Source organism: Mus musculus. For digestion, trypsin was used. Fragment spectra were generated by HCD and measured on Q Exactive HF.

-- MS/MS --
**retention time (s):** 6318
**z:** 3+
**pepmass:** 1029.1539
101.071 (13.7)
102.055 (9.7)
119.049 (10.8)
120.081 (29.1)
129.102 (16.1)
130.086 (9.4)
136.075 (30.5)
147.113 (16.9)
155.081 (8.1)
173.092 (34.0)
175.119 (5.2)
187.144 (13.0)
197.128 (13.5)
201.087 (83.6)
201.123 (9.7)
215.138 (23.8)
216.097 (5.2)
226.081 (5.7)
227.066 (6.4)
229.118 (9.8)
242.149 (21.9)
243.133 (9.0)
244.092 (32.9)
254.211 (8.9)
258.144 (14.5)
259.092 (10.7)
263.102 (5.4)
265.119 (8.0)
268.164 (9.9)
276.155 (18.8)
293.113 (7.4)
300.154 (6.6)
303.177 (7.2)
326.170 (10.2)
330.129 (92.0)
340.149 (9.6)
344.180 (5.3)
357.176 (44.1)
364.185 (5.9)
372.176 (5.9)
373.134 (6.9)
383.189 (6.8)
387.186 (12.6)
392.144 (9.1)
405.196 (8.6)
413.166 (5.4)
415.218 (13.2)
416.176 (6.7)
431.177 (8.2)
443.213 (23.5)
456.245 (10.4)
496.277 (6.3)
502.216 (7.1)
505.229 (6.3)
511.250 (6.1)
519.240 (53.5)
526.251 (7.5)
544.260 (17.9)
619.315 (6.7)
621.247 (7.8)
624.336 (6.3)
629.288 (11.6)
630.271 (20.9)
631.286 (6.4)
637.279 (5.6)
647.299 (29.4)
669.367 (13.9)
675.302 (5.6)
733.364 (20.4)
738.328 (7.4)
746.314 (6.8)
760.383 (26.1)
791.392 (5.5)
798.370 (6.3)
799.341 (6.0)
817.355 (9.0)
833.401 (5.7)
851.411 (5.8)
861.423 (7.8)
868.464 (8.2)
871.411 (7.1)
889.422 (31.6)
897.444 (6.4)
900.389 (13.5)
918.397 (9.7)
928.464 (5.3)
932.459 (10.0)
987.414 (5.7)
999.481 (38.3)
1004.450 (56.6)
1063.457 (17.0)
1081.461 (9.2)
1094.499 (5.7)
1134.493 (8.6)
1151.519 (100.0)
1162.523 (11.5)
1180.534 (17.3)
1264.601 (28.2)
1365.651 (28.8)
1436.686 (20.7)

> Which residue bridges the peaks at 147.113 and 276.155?
Observed difference: 129.042. Matching residue: glutamate (E). Residue mass: 129.043.

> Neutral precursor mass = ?
A neutral mass of 3084.440 Da follows from (m/z − 1.00728) × 3.

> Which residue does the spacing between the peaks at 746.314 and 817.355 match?
Gap of 71.041 observed, consistent with residue mass 71.037 for alanine (A).

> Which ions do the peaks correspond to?
147.113 -> y1; 276.155 -> y2; 405.196 -> y3; 519.240 -> y4; 647.299 -> y5; 760.383 -> y6; 889.422 -> y7; 1004.450 -> y8; 1151.519 -> y9; 1264.601 -> y10; 1365.651 -> y11; 1436.686 -> y12; 201.087 -> b2; 330.129 -> b3; 443.213 -> b4; 544.260 -> b5; 631.286 -> b6; 746.314 -> b7; 817.355 -> b8; 918.397 -> b9; 1081.461 -> b10; 1180.534 -> b11; 129.102 -> y1-H2O; 130.086 -> y1-NH3; 258.144 -> y2-H2O; 387.186 -> y3-H2O; 502.216 -> y4-NH3; 629.288 -> y5-H2O; 630.271 -> y5-NH3; 871.411 -> y7-H2O; 1134.493 -> y9-NH3; 526.251 -> b5-H2O; 799.341 -> b8-H2O; 900.389 -> b9-H2O; 1063.457 -> b10-H2O; 1162.523 -> b11-H2O; 173.092 -> a2; 415.218 -> a4; 187.144 -> int IT-CO; 197.128 -> int IT-H2O; 201.123 -> int DL-CO; 215.138 -> int IT; 216.097 -> int QD-CO; 229.118 -> int DL; 242.149 -> int LQ; 243.133 -> int EI; 244.092 -> int QD; 259.092 -> int EE; 263.102 -> int FD; 265.119 -> int TY; 300.154 -> int DLA; 326.170 -> int EIT-H2O; 344.180 -> int EIT; 357.176 -> int LQD; 364.185 -> int TYV; 372.176 -> int EEI; 373.134 -> int NEE; 392.144 -> int FDE; 456.245 -> int VLQD; 505.229 -> int LFDE; 101.071 -> immonium Q; 102.055 -> immonium E; 120.081 -> immonium F; 136.075 -> immonium Y

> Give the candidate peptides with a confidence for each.
AEEITSDATYVLQDLATLFDELQNEEK (0.90)

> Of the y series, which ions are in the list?
y1, y2, y3, y4, y5, y6, y7, y8, y9, y10, y11 and y12.